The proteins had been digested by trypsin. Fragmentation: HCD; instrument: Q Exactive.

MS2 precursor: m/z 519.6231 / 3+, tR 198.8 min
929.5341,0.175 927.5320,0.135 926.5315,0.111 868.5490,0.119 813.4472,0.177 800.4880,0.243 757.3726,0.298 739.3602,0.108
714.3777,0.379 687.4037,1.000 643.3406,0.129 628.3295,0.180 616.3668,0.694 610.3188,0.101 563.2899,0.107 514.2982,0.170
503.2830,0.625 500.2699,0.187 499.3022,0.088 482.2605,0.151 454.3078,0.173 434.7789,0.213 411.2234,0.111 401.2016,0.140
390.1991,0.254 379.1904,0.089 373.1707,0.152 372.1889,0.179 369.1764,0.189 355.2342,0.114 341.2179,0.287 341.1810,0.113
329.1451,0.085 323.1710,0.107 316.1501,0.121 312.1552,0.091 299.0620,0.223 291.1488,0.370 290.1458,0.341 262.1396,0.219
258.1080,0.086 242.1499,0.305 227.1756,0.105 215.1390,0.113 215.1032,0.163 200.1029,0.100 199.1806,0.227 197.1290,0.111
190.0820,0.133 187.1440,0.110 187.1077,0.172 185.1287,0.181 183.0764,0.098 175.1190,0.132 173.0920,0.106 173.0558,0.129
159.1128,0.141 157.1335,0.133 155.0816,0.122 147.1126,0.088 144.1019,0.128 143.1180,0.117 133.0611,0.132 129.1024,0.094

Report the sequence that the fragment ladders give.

Neutral precursor mass: 1555.847 Da, from m/z 519.6231 at charge 3+.

y-ion ladder, read starting at the C-terminus, from H2O plus a proton (19.018):
y1 147.1126: +128.0948 = K
y2 262.1396: +115.0270 = D
y3 390.1991: +128.0595 = Q
y4 503.2830: +113.0839 = L/I
y5 616.3668: +113.0838 = L/I
y6 687.4037: +71.0369 = A
y7 800.4880: +113.0843 = L/I
y8 929.5341: +129.0461 = E
Remainder from the last y ion to MH+: 627.32 = a stretch that the mass alone does not identify

Take a proton (1.007) as the start and read the b series from the N-terminus:
b2 215.1032: +214.0959 = a mass that would fit D + V
b3 316.1501: +101.0469 = T
b5 500.2699: +184.1198 = a mass that would fit A + L/I
b6 628.3295: +128.0596 = Q
b7 757.3726: +129.0431 = E

Sequence with mass gaps: {214.0959}T{184.1198}QELALLQDK. L is written for L/I.

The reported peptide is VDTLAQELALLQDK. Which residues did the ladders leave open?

The gap of 214.0959 is VD, calculated 214.095.
The gap of 184.1198 is LA, calculated 184.121.
The peptide's calculated mass is 1555.846 Da.

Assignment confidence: 99%
Explained peaks:
129.1024,y1-H2O+
147.1126,y1+
157.1335,int. LA-CO
185.1287,int. LA
187.1077,a2+
187.1440,int. TL-CO
197.1290,int. TL-H2O
199.1806,int. LL-CO
200.1029,int. AQ
215.1032,b2+
215.1390,int. TL
227.1756,int. LL
242.1499,int. LQ
258.1080,int. QE
262.1396,y2+
316.1501,b3+
329.1451,int. AQE
355.2342,int. LLQ
372.1889,y3-H2O+
373.1707,y3-NH3+
390.1991,y3+
401.2016,int. DTLA
411.2234,b4-H2O+
482.2605,b5-H2O+
500.2699,b5+
503.2830,y4+
610.3188,b6-H2O+
616.3668,y5+
628.3295,b6+
687.4037,y6+
739.3602,b7-H2O+
757.3726,b7+
800.4880,y7+
929.5341,y8+